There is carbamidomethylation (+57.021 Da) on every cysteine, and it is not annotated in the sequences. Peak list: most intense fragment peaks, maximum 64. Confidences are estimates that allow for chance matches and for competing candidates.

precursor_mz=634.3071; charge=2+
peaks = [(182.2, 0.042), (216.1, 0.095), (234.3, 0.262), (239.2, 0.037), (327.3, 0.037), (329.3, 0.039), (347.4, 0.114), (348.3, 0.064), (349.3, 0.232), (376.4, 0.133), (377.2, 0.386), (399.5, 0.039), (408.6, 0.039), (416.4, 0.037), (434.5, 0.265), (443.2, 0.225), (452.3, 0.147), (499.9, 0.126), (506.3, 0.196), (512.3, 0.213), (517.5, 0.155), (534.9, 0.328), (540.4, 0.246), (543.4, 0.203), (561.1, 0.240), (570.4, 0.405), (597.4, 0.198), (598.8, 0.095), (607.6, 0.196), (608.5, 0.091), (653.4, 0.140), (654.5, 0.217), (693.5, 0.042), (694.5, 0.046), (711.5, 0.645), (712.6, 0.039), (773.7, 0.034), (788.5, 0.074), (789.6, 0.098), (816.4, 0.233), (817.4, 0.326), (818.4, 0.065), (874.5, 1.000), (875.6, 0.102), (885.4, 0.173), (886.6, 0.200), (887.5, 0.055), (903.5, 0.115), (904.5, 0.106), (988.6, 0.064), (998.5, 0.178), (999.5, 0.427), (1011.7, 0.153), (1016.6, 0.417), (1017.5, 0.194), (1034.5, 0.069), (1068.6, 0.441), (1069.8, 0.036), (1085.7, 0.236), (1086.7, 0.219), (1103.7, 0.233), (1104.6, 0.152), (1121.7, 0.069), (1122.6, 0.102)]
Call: QAGHYNYSLSK, high, 99%
Mass error: +0.3 ppm; Share of listed intensity explained: 57%; Source protein: DNA-binding transcriptional activator AdeR (adeR, P71073); Organism: Bacillus subtilis
Matched peaks:
234.3: y2 +SK
347.4: y3 +L
434.5: y4 +S
597.4: y5 +Y
711.5: y6 +N
874.5: y7 +Y
1011.7: y8 +H
506.3: y8²⁺
1068.6: y9 +G
534.9: y9²⁺
570.4: y10²⁺ +A
1034.5: b9
216.1: y2-H2O
329.3: y3-H2O
416.4: y4-H2O
693.5: y6-H2O
694.5: y6-NH3
1122.6: y10-NH3
182.2: b2-H2O
239.2: b3-H2O
376.4: b4-H2O
377.2: b4-NH3
540.4: b5-NH3
653.4: b6-H2O
816.4: b7-H2O
903.5: b8-H2O
1016.6: b9-H2O
1103.7: b10-H2O
712.6: y6 isotope
875.6: y7 isotope

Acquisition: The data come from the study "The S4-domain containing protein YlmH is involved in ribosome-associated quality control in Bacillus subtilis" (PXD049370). Derived from Bacillus subtilis subsp. subtilis str. 168. Sample conditions: strain: 168; material: cells; medium: LB; extract: anti-FLAG affinity pull-down, in-gel tryptic digest. Protease used: trypsin. Instrument: Q Exactive Plus. Fragment m/z values are accurate only to about 0.5.